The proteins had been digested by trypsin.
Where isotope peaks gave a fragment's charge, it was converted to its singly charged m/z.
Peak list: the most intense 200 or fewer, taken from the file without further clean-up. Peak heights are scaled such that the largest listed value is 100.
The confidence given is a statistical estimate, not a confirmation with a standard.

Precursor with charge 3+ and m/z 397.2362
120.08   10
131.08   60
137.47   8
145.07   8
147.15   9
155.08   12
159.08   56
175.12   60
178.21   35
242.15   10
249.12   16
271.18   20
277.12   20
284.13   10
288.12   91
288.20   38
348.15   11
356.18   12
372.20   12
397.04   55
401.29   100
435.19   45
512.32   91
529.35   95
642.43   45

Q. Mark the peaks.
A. 175.12 -> y1 +R | 288.20 -> y2 +L | 401.29 -> y3 +L | 529.35 -> y4 +Q | 642.43 -> y5 +L | 159.08 -> b2 +SA | 288.12 -> b3 +E | 435.19 -> b4 +F | 271.18 -> y2-NH3 | 512.32 -> y4-NH3 | 131.08 -> a2 | 242.15 -> LQ internal | 249.12 -> EF-CO internal | 277.12 -> EF internal | 348.15 -> AEF internal | 120.08 -> imm F

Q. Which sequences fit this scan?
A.
  SAEFLLQLLR [99%]

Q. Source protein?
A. Large ribosomal subunit protein uL22 (LOC118274213, A0A2H1WTK7, Spodoptera frugiperda), residues 87 to 96; number of other genes with the same peptide: 1.